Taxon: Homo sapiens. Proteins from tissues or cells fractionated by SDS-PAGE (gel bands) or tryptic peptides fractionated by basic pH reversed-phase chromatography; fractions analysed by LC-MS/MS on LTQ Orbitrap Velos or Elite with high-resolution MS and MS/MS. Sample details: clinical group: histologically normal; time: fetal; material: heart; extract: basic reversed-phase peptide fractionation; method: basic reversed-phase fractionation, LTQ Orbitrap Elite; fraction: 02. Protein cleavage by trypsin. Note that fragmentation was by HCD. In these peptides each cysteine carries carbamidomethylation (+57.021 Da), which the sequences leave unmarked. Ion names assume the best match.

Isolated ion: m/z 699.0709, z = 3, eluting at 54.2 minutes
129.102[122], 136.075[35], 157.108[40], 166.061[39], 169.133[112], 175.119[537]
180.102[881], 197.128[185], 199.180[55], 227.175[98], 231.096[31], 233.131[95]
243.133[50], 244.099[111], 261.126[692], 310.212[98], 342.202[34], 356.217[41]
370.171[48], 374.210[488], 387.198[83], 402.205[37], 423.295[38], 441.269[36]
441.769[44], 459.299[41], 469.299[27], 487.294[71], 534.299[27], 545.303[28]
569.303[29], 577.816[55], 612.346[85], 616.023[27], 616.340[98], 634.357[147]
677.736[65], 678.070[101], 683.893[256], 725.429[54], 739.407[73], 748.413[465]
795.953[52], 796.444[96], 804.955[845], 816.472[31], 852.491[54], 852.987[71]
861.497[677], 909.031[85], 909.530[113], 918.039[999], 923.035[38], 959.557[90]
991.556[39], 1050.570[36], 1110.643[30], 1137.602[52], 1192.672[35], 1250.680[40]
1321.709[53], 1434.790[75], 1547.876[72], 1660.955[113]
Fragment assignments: 175.119 [y1], 387.198 [y3], 612.346 [y5], 725.429 [y6], 441.269 [y7^2+], 534.299 [y9^2+], 577.816 [y10^2+], 634.357 [y11^2+], 683.893 [y12^2+], 748.413 [y13^2+], 804.955 [y14^2+], 861.497 [y15^2+], 918.039 [y16^2+], 991.556 [y17^2+], 261.126 [b2], 374.210 [b3], 487.294 [b4], 157.108 [y1-H2O], 370.171 [y3-NH3], 1050.570 [y9-NH3], 1137.602 [y10-NH3], 569.303 [y10-NH3^2+], 1250.680 [y11-NH3], 739.407 [y13-H2O^2+], 795.953 [y14-H2O^2+], 796.444 [y14-NH3^2+], 852.491 [y15-H2O^2+], 852.987 [y15-NH3^2+], 909.031 [y16-H2O^2+], 909.530 [y16-NH3^2+], 959.557 [y17-CH4SO^2+], 197.128 [b2-CH4SO], 310.212 [b3-CH4SO], 423.295 [b4-CH4SO], 233.131 [a2], 459.299 [a4], 677.736 [prec-CH4SO^3+], 199.180 [int LL-CO], 227.175 [int LL], 243.133 [int LE], 342.202 [int LEV], 356.217 [int LLE], 469.299 [int LLLE], 678.070 [prec-CH4SO^3+ iso1]
Proposed peptide: LM[Oxidation]LLLEVISGERLPKPDR 99%
PTMs: oxidation on M2 | Calculated mass: 2094.1871 Da | Error: +1.8 ppm | Explained intensity: 79% | Precursor neutral mass: 2094.191 Da